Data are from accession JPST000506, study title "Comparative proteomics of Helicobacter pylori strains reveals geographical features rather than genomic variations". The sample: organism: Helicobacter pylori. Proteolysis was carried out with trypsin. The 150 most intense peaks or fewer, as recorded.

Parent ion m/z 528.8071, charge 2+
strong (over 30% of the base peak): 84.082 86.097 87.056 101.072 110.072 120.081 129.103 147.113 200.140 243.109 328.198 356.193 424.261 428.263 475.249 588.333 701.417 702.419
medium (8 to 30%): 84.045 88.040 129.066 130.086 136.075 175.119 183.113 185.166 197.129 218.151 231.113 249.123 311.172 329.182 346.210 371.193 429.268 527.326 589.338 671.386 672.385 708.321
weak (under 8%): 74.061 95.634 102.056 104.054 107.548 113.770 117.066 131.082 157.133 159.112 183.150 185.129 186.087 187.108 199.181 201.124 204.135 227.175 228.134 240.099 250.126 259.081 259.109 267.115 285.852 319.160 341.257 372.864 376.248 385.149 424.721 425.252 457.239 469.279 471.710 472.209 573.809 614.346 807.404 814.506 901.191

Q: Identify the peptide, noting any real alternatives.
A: GANLILEQAK
Confidence: 99%

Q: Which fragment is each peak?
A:
147.113  y1
218.151  y2
346.210  y3
475.249  y4
588.333  y5
701.417  y6
814.506  y7
129.066  b2
243.109  b3
356.193  b4
469.279  b5
129.103  y1-H2O
130.086  y1-NH3
200.140  y2-H2O
201.124  y2-NH3
328.198  y3-H2O
329.182  y3-NH3
457.239  y4-H2O
101.072  a2
186.087  internal AN
199.181  internal LI-CO
227.175  internal LI
228.134  internal NL
371.193  internal LEQ
84.045  immonium E-H2O
84.082  immonium K-NH3
86.097  immonium L/I
87.056  immonium N
102.056  immonium E
589.338  y5 iso1
702.419  y6 iso1

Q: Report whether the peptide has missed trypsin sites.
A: Zero missed sites.

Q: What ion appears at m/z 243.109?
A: The peak at m/z 243.109 is assigned to b3, which represents the first 3 residues (GAN), charge 1+.

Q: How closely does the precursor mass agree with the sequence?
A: theoretical_mz=528.8060; error=+2.0 ppm.

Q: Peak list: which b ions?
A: b2, b3, b4 and b5.